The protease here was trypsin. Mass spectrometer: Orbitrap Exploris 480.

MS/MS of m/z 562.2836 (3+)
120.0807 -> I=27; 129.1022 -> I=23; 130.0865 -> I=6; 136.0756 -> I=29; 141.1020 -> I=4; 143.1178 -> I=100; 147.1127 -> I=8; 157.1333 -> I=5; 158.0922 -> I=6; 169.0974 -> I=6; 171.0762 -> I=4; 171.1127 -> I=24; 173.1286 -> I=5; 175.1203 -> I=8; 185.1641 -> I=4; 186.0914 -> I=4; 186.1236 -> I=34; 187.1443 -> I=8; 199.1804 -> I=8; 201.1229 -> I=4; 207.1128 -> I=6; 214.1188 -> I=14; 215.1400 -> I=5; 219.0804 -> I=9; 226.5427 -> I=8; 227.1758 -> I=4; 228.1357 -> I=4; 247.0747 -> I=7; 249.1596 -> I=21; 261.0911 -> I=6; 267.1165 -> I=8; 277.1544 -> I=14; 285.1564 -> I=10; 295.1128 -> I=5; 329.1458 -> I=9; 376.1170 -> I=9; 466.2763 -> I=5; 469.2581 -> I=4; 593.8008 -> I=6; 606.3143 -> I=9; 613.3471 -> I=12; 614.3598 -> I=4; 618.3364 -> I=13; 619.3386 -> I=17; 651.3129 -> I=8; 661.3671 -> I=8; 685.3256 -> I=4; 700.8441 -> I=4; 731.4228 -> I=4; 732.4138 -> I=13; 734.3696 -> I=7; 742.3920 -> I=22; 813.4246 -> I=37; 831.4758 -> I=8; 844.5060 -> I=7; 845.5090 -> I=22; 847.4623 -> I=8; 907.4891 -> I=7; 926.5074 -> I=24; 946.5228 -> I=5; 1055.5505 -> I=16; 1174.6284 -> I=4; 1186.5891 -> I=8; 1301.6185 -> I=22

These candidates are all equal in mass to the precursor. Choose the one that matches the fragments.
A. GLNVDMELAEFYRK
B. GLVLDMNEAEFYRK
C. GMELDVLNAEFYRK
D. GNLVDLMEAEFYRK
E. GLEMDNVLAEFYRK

Result: A, GLNVDMELAEFYRK. In terms of matched b and y ions, the counts are 14 for A, 6 for B, 5 for C, 11 for D and 7 for E.

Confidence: confident, 99%
Annotated peaks:
mz,ion
147.1127,y1
466.2763,y3
613.3471,y4
742.3920,y5
813.4246,y6
926.5074,y7
1055.5505,y8
1186.5891,y9
593.8008,y9++
1301.6185,y10
651.3129,y10++
700.8441,y11++
171.1127,b2
285.1564,b3
129.1022,y1-H2O
130.0865,y1-NH3
143.1178,a2
186.1236,internal-NV-CO
214.1188,internal-NV
219.0804,internal-DM-CO
228.1357,internal-LN
247.0747,internal-DM
261.0911,internal-ME
329.1458,internal-NVD
376.1170,internal-DME
120.0807,immonium F
136.0756,immonium Y